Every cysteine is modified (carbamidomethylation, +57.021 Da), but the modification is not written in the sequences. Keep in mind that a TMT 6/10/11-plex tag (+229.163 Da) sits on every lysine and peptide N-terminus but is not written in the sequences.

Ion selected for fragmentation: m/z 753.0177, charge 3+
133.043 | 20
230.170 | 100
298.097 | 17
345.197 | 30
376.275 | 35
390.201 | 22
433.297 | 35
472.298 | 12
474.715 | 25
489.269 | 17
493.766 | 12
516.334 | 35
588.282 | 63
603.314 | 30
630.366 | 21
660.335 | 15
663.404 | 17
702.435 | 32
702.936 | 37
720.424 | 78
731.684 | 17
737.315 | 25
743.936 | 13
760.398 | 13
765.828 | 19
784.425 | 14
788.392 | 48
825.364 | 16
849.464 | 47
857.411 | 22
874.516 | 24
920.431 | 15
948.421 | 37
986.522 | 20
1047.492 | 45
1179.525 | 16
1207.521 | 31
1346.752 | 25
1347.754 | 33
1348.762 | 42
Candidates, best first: {"CVNGQCVCHEGFM[+15.9949]GK": "99%"}
Mods: oxidation on M13; Formula: C87[13C]8H151N25[15N]2O28S4; Theoretical neutral mass: 2256.0314 Da; Precursor mass error: -0.0 ppm; Explained intensity: 64%; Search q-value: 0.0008; Measured neutral mass: 2256.031 Da
Peak assignments: y1 +K = 376.275; y2 +G = 433.297; y5 +GFM[+15.9949] = 784.425; b1 +C = 390.201; b2 +V = 489.269; b3 +N = 603.314; b4 +G = 660.335; b5 +Q = 788.392; b6 +C = 948.421; b7 +V = 1047.492; b8 +C = 1207.521; b10(2+) +HE = 737.315; b11(2+) +G = 765.828; y3-CH4SO = 516.334; y4-CH4SO = 663.404; y5-CH4SO = 720.424; y6-CH4SO = 849.464; y7-CH4SO = 986.522; a5 = 760.398; a6 = 920.431; a8 = 1179.525; precursor-CH4SO(3+) = 731.684; imm C(cam) = 133.043; cleaved tag = 230.170

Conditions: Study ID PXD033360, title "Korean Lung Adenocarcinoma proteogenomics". Species sampled: Homo sapiens. Conditions of this sample: material: lung tissue; clinical group: never-smoker lung adenocarcinoma without EGFR or ALK alteration; extract: tryptic peptides, high-pH reversed-phase fraction, global proteome; fraction: 10. The sample was digested using trypsin. Mass spectrometer Q Exactive, fragmentation HCD.